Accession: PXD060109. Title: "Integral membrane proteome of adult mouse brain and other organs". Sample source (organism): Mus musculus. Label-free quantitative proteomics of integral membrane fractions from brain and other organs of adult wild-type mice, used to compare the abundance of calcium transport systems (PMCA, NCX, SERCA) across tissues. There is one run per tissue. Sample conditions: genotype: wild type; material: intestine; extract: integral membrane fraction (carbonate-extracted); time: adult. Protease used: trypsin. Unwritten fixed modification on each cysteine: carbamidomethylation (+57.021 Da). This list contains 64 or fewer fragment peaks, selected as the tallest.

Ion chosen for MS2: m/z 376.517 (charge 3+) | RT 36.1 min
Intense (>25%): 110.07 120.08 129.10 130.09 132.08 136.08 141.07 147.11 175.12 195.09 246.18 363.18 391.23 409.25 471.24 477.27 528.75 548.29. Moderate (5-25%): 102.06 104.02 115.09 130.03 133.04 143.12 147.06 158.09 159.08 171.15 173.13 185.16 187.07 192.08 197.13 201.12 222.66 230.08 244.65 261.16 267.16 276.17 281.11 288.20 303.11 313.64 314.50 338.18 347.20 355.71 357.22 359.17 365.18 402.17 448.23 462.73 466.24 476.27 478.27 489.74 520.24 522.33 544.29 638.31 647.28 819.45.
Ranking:
* ADCAHELRR (very strong, 99%)
Molecular formula: C44H74N18O15S
Share of listed intensity explained: 31%
Bond coverage: 6 of 8
Protein's organism: Mus musculus
Neutral mass: 1126.529 Da
Termini: one end was not made by the enzyme
Order not shown by the fragments: H5-E6, L7-R8
Fragment matches:
mz,ion
175.12,y1
222.66,y3^2
355.71,y5^2
391.23,y6^2
471.24,y7^2
314.50,y7^3
528.75,y8^2
187.07,b2
158.09,y1-NH3
347.20,y5-NH3^2
462.73,y7-NH3^2
520.24,y8-NH3^2
159.08,a2
102.06,imm(E)
110.07,imm(H)
133.04,imm(C(cam))